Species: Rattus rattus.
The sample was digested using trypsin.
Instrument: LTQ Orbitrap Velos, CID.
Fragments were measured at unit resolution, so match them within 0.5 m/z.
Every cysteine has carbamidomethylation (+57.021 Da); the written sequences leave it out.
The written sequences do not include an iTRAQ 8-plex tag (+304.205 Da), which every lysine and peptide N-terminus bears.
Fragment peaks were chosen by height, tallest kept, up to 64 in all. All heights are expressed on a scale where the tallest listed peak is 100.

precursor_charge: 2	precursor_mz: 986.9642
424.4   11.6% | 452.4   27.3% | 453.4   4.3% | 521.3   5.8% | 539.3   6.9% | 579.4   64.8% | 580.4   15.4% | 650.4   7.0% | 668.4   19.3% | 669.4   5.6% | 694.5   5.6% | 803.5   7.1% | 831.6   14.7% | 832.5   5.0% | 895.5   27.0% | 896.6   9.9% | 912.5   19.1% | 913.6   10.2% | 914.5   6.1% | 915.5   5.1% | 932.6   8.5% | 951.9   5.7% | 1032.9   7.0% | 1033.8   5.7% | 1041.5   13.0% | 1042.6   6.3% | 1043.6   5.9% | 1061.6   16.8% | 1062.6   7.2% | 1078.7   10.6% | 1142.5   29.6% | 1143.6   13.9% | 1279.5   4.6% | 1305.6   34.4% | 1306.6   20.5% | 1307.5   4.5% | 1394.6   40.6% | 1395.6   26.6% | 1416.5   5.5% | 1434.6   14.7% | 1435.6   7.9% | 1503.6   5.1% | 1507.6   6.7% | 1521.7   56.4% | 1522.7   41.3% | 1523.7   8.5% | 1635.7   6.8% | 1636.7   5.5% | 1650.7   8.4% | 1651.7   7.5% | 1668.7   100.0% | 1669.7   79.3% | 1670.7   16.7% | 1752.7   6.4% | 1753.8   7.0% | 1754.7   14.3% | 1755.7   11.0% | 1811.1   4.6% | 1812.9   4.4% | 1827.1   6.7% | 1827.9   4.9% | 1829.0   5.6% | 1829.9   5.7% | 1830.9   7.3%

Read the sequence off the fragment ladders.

Precursor m/z 986.9642, charge 2+, neutral mass 1971.914 Da.

For the y series, read from the C-terminus and start from water plus a proton (19.018):
y? 579.4: +560.4 = a gap consistent with K(+304.21) + Q
y? 694.5: +115.1 = D
y? 912.5: +218.0 = a gap consistent with A + F, or A + M(+15.99), or M + S
y? 1041.5: +129.0 = E
y? 1142.5: +101.0 = T
y? 1305.6: +163.1 = Y
y? 1434.6: +129.0 = E
y? 1521.7: +87.1 = S
Going from the last y ion to the whole peptide (MH+): 451.2 = F with the terminal +304.21

Here is the b series, read from the N-terminus and starting from a proton (1.007):
b1 452.4: +451.4 = F with the terminal +304.21
b2 539.3: +86.9 = S
b3 668.4: +129.1 = E
b4 831.6: +163.2 = Y
b5 932.6: +101.0 = T
b6 1061.6: +129.0 = E
b? 1279.5: +217.9 = a gap consistent with A + F, or A + M(+15.99), or M + S
b? 1394.6: +115.1 = D
b? 1635.7: +241.1 = a gap consistent with L/I + Q
The last b ion falls 319.2 short of MH+ minus water, which corresponds to a gap consistent with R + Y

These steps get as far as FSEYTE[217.9 Da]D[241.1 Da][319.2 Da], leaving the gaps open.

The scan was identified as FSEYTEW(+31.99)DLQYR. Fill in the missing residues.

217.9 Da is W(+31.99), whose residues add up to 218.069.
241.1 Da is LQ, whose residues add up to 241.143.
319.2 Da is YR, whose residues add up to 319.164.
Whole peptide: calculated 1971.916 Da, measured 1971.914.

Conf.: 0.90
Assignments: {"y4": 579.4, "y5": 694.5, "y6": 912.5, "y7": 1041.5, "y8": 1142.5, "y9": 1305.6, "y10": 1434.6, "y11": 1521.7, "b1": 452.4, "b2": 539.3, "b3": 668.4, "b4": 831.6, "b5": 932.6, "b6": 1061.6, "b7": 1279.5, "b8": 1394.6, "b10": 1635.7, "y11-H2O": 1503.6, "b3-H2O": 650.4, "a1": 424.4, "a4": 803.5, "b1 M+1": 453.4, "y4 M+1": 580.4, "b3 M+1": 669.4, "b4 M+1": 832.5, "y6 M+1": 913.6, "y7 M+1": 1042.6, "b6 M+1": 1062.6, "y8 M+1": 1143.6, "y9 M+1": 1306.6, "b8 M+1": 1395.6, "y10 M+1": 1435.6, "y11 M+1": 1522.7, "b10 M+1": 1636.7}